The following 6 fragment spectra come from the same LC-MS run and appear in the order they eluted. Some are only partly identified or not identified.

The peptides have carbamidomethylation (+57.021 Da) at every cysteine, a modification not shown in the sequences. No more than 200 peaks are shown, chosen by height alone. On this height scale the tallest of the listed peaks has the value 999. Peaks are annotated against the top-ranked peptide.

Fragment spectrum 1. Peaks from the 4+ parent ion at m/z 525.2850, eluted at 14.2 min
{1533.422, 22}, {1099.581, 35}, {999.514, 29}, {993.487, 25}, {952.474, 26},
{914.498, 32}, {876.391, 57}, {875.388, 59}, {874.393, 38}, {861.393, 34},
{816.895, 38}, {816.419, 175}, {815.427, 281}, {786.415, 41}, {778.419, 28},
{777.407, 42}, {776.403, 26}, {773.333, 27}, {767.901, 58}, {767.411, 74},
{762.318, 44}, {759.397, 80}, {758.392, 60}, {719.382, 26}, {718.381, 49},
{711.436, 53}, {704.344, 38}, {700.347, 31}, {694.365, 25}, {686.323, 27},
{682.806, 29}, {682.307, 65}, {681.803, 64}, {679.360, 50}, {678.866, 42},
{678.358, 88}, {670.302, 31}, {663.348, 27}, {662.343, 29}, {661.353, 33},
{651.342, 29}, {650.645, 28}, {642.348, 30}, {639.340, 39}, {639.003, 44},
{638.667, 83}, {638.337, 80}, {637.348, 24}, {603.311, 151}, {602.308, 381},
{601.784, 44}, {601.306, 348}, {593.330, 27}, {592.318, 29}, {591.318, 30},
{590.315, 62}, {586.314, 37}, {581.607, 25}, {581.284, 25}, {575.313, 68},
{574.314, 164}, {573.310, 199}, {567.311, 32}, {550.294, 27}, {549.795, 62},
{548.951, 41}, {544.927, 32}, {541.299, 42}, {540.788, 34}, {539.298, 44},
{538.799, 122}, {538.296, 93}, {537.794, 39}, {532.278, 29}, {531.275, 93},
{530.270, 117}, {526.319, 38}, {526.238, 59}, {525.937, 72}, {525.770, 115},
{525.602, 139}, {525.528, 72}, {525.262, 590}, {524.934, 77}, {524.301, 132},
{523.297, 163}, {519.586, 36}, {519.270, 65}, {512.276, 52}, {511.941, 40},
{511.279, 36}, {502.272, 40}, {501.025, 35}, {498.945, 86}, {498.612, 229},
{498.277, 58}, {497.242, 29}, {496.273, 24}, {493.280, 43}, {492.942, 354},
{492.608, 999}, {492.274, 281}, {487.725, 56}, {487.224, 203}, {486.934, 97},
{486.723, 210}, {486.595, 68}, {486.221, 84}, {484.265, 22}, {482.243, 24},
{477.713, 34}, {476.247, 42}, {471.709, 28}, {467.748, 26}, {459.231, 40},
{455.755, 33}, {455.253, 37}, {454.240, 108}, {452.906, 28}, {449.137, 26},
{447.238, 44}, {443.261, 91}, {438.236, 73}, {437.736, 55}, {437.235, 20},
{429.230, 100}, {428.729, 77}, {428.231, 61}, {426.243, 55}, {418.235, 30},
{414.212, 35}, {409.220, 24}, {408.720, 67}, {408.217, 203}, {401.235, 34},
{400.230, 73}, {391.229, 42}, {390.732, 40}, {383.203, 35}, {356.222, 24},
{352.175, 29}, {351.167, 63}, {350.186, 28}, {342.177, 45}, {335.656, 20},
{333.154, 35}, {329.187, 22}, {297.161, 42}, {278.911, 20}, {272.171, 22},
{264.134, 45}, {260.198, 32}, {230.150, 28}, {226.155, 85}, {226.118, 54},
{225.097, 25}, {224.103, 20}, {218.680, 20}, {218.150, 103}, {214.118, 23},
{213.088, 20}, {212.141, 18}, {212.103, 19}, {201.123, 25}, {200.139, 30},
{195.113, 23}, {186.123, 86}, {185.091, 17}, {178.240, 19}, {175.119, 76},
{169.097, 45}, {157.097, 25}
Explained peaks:
- 218.15: y2
- 418.24: y4
- 519.27: y5
- 590.32: y6
- 718.38: y7
- 815.43: y8
- 408.22: y8^2+
- 914.50: y9
- 678.36: y13^2+
- 638.34: y19^3+
- 186.12: b2
- 642.35: b13^2+
- 651.34: b20^3+
- 200.14: y2-H2O
- 201.12: y2-NH3
- 329.19: y3-H2O
- 169.10: b2-NH3
- 408.72: y8^2+ 13C
- 409.22: y8^2+ 13C2
- 591.32: y6 13C
- 638.67: y19^3+ 13C
- 639.00: y19^3+ 13C2
- 639.34: y19^3+ 13C3
- 678.87: y13^2+ 13C
- 719.38: y7 13C
Sequence: GKSASSPKPDTKVPQATAEAK [90%]
Modified residues: none
Error: +2.0 ppm
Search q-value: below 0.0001
Protein's organism: Mus musculus
Order not fixed by the main ion series: G1-K2, S3-K8, P9-K12, A18-E19

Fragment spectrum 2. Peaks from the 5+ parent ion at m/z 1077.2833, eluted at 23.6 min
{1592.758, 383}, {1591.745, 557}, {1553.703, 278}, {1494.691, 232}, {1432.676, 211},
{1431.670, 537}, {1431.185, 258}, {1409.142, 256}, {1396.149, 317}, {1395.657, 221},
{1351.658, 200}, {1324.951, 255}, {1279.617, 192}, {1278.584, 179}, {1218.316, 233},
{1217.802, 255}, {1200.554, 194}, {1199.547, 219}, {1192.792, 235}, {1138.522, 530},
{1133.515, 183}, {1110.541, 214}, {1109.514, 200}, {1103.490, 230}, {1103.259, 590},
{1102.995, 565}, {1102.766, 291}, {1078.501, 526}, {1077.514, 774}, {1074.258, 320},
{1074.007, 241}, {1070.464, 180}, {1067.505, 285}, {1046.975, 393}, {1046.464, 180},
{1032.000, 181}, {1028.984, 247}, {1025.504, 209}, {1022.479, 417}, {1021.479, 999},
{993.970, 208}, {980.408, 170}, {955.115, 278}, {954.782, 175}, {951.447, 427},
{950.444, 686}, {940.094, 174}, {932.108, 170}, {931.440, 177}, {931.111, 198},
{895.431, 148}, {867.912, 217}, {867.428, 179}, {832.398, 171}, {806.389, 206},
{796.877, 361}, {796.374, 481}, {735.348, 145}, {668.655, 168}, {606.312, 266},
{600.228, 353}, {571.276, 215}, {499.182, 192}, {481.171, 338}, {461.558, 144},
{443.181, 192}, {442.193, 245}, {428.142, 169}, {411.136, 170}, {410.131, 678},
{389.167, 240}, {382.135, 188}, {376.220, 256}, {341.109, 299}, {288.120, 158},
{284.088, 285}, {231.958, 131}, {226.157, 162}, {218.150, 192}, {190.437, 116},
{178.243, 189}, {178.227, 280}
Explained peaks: no ion series assigned
Sequence: none found

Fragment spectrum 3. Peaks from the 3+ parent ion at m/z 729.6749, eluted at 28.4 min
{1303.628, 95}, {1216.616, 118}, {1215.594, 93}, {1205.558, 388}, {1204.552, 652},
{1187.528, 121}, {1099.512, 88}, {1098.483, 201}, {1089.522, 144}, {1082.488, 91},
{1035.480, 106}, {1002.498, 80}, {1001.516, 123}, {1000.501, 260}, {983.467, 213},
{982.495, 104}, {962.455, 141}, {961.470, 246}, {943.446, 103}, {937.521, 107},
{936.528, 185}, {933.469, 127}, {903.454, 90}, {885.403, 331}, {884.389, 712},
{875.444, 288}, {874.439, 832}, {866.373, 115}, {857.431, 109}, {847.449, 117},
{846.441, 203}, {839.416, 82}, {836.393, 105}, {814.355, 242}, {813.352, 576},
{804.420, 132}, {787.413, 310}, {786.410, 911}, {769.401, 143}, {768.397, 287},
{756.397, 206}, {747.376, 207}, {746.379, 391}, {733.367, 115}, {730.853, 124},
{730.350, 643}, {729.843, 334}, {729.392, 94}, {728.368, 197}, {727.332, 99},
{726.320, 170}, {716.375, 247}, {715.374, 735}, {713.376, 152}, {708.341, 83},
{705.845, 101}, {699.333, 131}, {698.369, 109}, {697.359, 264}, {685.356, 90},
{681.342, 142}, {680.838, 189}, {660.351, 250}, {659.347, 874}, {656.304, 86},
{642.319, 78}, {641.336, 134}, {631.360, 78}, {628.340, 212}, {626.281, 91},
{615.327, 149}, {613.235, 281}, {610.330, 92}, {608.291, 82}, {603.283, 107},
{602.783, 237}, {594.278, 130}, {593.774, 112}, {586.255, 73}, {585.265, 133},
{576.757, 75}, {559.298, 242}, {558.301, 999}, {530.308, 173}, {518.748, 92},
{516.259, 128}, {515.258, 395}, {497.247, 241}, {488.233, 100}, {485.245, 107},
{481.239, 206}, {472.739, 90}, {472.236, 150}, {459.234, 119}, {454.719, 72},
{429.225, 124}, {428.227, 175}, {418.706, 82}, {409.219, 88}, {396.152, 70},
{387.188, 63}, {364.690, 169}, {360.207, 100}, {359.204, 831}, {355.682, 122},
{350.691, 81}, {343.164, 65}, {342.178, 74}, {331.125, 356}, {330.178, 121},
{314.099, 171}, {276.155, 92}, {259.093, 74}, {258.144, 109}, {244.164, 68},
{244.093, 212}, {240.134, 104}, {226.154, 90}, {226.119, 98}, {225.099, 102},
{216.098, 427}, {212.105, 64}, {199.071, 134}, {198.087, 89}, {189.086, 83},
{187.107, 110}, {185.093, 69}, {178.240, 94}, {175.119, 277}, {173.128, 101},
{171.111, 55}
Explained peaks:
- 175.12: y1
- 359.20: y3
- 613.24: y5
- 726.32: y6
- 813.35: y7
- 884.39: y8
- 1098.48: y10
- 459.23: b4
- 558.30: b5
- 659.35: b6
- 330.18: b6^2+
- 746.38: b7
- 874.44: b8
- 961.47: b9
- 481.24: b9^2+
- 1089.52: b10
- 1204.55: b11
- 602.78: b11^2+
- 1303.63: b12
- 342.18: y3-NH3
- 428.23: y4-H3PO4
- 515.26: y5-H3PO4
- 628.34: y6-H3PO4
- 715.37: y7-H3PO4
- 786.41: y8-H3PO4
- 866.37: y8-H2O
- 1000.50: y10-H3PO4
- 1215.59: y12-H3PO4
- 641.34: b6-H2O
- 642.32: b6-NH3
- 364.69: b7-H2O^2+
- 472.24: b9-H2O^2+
- 1187.53: b11-NH3
- 593.77: b11-H2O^2+
- 530.31: a5
- 846.44: a8
- 185.09: PS internal
- 187.11: SV internal
- 189.09: TS internal
- 198.09: QS-H2O internal
- 216.10: QS internal
- 240.13: VAS-H2O internal
- 244.09: QD internal
- 258.14: VAS internal
- 331.13: SQD internal
- 343.16: QDV internal
- 360.21: y3 13C
- 472.74: b9-H2O^2+ 13C
- 516.26: y5-H3PO4 13C
- 594.28: b11-H2O^2+ 13C
- 603.28: b11^2+ 13C
- 660.35: b6 13C
- 716.38: y7-H3PO4 13C
- 747.38: b7 13C
- 787.41: y8-H3PO4 13C
- 814.36: y7 13C
- 847.45: a8 13C
- 875.44: b8 13C
- 1205.56: b11 13C
Sequence: RQSSVTSQSQDVASLSS[Phospho]PSR [98%]
Modified residues: phosphorylation on S17
Error: +2.9 ppm
Protein's organism: Mus musculus
Order not fixed by the main ion series: R1-S4, S16-S17, P18-S19

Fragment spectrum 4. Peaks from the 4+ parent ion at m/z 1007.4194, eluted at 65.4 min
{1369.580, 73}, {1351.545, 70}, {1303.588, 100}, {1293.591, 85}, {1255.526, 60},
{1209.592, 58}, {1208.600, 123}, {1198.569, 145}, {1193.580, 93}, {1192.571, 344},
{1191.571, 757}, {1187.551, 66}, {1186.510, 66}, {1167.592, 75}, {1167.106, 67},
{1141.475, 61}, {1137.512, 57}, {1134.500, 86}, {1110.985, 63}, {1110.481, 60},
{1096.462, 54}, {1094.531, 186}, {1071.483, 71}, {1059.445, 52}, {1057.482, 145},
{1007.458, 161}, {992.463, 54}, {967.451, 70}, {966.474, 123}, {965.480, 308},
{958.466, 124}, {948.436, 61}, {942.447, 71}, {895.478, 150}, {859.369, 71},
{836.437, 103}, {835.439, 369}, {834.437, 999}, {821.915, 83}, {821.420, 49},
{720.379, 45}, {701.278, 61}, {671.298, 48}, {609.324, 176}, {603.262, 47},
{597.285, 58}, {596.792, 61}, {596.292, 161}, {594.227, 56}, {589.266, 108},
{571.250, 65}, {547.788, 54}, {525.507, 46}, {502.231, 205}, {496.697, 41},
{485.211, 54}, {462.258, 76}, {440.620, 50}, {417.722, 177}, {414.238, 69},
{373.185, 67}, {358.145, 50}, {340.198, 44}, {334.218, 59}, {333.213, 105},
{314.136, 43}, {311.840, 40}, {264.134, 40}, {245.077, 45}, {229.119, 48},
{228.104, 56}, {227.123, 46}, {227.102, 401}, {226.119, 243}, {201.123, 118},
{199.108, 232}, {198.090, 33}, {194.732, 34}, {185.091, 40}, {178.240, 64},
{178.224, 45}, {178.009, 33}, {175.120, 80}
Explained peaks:
- 333.21: y3
- 462.26: y4
- 609.32: y5
- 834.44: y7
- 417.72: y7^2+
- 965.48: y8
- 1094.53: y9
- 1191.57: y10
- 596.29: y10^2+
- 229.12: b2
- 414.24: b4
- 942.45: b9
- 1057.48: b10
- 1186.51: b11
- 948.44: y8-NH3
- 1110.48: y20-H3PO4^2+
- 199.11: b4-NH3^2+
- 1255.53: b12-H3PO4
- 1369.58: b14-H3PO4
- 201.12: a2
- 185.09: PS internal
- 226.12: PQ internal
- 227.10: PE internal
- 245.08: ED internal
- 358.15: PEM internal
- 373.19: PQF internal
- 502.23: PQFE internal
- 589.27: PQFES internal
- 227.12: PQ internal 13C
- 228.10: PE internal 13C
- 596.79: y10^2+ 13C
- 835.44: y7 13C
- 836.44: y7 13C2
- 1110.99: y20-H3PO4^2+ 13C
- 1192.57: y10 13C
- 1193.58: y10 13C2
Sequence: DLKGPSSQEDES[Phospho]GGLEDS[Phospho]PDRGACSTPEMPQFESVK [45%]; else DLKGPSSQEDES[Phospho]GGLEDSPDRGACS[Phospho]TPEMPQFESVK [10%]; else DLKGPSSQEDES[Phospho]GGLEDSPDRGACST[Phospho]PEMPQFESVK [10%]; else DLKGPSSQEDESGGLEDS[Phospho]PDRGACS[Phospho]TPEMPQFESVK [10%]; else other [25%]

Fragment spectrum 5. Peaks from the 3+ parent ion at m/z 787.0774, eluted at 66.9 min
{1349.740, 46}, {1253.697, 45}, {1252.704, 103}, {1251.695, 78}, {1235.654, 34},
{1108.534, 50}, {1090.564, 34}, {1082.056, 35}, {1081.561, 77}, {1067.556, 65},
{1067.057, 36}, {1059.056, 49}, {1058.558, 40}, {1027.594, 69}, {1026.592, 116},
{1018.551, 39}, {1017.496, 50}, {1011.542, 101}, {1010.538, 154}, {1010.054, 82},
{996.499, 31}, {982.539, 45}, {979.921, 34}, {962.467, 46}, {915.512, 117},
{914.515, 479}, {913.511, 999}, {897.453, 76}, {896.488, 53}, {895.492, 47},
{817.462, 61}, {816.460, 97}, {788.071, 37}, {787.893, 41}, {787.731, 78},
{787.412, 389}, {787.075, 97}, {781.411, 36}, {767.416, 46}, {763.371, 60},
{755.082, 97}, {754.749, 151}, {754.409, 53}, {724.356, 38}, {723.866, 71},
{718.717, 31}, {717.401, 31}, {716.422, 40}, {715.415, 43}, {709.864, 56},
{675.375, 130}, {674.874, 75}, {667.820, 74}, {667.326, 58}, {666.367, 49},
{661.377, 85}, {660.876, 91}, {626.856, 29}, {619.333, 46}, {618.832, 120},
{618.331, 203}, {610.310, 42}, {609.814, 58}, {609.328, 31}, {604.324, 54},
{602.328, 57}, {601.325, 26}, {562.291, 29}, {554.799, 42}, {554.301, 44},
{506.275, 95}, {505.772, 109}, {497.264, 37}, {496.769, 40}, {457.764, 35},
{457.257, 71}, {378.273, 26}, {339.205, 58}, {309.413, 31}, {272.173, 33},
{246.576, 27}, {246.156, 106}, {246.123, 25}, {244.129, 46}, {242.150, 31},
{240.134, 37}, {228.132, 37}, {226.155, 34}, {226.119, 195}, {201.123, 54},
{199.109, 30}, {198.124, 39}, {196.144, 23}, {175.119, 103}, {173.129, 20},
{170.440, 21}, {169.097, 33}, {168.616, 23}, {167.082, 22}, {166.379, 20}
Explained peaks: no ion series assigned
Sequence: none found

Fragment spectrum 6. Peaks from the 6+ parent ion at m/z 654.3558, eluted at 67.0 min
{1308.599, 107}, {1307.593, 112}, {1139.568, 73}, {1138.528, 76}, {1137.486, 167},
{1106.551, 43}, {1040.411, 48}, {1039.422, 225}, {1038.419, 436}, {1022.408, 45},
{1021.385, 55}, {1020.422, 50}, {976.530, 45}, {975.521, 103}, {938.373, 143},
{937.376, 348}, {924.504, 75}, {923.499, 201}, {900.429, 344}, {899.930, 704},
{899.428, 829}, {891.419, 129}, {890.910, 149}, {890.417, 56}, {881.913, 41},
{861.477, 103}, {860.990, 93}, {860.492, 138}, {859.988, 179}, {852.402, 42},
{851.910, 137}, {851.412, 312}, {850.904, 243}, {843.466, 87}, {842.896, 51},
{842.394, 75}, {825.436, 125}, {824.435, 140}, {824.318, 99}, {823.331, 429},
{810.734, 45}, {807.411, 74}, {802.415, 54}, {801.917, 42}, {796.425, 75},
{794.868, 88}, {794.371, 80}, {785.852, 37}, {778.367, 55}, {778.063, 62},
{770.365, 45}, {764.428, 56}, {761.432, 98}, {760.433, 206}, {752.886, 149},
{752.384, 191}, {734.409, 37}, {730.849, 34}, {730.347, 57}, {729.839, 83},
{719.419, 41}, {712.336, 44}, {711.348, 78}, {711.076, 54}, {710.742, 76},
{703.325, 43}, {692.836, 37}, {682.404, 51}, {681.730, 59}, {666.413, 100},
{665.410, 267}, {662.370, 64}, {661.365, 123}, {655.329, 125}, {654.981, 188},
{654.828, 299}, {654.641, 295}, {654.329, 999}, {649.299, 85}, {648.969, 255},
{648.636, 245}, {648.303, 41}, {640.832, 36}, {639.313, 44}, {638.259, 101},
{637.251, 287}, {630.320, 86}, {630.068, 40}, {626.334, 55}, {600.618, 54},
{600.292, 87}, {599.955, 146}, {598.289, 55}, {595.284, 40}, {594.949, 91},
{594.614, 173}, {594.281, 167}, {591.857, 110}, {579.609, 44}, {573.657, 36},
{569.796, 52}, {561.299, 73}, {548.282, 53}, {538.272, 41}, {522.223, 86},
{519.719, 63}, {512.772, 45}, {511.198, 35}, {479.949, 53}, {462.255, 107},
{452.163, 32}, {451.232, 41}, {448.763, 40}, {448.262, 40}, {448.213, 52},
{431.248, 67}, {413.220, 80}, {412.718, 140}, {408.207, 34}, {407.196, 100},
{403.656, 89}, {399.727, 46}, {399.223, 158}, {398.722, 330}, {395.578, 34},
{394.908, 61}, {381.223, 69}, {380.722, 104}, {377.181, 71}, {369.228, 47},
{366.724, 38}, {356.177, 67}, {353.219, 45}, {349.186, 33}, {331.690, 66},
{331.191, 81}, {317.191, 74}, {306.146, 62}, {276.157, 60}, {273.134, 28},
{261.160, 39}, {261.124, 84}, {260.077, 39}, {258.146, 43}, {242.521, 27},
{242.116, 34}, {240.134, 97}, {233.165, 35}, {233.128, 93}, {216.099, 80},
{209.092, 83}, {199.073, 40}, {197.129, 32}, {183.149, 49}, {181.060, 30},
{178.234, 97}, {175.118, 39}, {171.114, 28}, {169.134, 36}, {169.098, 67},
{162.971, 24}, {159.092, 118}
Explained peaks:
- 175.12: y1
- 369.23: y3
- 665.41: y6
- 591.86: y11^2+
- 394.91: y11^3+
- 719.42: y14^2+
- 479.95: y14^3+
- 859.99: y17^2+
- 573.66: y17^3+
- 681.73: y20^3+
- 710.74: y21^3+
- 209.09: b2
- 306.15: b3
- 377.18: b4
- 448.21: b5
- 561.30: b6
- 349.19: a4
- 666.41: y6 13C
- 711.08: y21^3+ 13C
- 860.49: y17^2+ 13C
- 860.99: y17^2+ 13C2
Sequence: [Gln->pyro-Glu]-QPPAALIKPASS[Phospho]PPSQSASPVKPPSPGTPALHVPAKPPR [55%]; else [Gln->pyro-Glu]-QPPAALIKPAS[Phospho]SPPSQSASPVKPPSPGTPALHVPAKPPR [15%]; else [Gln->pyro-Glu]-QPPAALIKPASSPPSQSAS[Phospho]PVKPPSPGTPALHVPAKPPR [15%]; else other [15%]
Protein's organism: Mus musculus

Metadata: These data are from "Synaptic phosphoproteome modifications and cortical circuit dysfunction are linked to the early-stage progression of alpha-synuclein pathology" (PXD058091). This one is from Mus musculus. Protein cleavage by trypsin. How were the spectra acquired? On Orbitrap Fusion Lumos, using HCD.